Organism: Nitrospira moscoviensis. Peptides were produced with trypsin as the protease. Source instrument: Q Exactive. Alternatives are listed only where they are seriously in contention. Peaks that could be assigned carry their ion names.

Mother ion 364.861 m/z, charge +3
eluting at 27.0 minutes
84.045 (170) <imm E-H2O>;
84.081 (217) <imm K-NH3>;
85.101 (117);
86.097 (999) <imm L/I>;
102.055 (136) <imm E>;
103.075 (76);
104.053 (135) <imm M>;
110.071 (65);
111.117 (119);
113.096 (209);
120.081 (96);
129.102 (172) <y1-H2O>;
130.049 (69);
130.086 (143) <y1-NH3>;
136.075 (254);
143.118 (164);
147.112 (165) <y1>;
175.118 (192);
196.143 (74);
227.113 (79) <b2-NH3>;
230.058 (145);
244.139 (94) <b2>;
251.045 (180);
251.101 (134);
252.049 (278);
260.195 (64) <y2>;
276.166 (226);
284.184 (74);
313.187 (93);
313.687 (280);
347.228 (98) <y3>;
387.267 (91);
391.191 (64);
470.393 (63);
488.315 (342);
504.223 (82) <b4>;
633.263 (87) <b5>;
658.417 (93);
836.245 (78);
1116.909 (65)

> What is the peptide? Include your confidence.
SRMEELSLK
Posterior probability: 0.99

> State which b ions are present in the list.
b2, b4 and b5.

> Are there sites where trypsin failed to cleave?
1, located after R2.